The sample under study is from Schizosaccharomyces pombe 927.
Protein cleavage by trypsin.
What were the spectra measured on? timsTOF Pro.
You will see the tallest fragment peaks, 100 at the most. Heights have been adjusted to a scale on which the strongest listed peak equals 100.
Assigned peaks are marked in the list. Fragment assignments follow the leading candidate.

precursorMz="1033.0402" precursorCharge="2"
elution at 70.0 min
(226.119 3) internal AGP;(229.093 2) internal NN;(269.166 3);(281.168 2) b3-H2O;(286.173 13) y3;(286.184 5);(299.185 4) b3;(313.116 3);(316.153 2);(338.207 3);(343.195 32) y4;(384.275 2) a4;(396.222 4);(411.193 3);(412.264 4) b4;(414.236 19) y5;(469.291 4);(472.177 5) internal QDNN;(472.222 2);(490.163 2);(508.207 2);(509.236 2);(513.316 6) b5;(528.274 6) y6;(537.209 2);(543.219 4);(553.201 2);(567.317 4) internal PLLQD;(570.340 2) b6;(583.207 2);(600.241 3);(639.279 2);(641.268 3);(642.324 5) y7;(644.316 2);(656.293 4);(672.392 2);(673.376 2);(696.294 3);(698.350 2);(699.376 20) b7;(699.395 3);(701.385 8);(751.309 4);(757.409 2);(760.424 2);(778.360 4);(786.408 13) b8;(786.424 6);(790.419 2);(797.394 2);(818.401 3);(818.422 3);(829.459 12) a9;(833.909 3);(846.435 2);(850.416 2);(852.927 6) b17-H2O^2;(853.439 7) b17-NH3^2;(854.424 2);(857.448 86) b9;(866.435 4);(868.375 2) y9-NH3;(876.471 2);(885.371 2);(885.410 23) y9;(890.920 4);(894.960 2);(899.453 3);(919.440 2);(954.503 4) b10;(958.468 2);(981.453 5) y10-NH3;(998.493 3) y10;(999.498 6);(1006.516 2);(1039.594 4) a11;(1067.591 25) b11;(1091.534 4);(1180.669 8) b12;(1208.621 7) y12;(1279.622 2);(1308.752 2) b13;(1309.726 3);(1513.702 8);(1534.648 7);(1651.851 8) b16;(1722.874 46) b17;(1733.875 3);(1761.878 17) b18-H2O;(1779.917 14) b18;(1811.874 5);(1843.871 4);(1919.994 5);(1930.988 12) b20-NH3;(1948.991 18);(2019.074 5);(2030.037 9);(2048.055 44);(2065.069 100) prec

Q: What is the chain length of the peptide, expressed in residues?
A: A total of 21 residues.

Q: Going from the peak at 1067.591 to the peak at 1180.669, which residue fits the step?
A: Delta = 113.078; match: leucine or isoleucine (L/I) (residue mass 113.084).

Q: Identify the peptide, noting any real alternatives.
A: RAALTGESAPLLQDNNAGPAV
Confidence: 0.99

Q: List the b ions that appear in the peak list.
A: b3, b4, b5, b6, b7, b8, b9, b10, b11, b12, b13, b16, b17 and b18.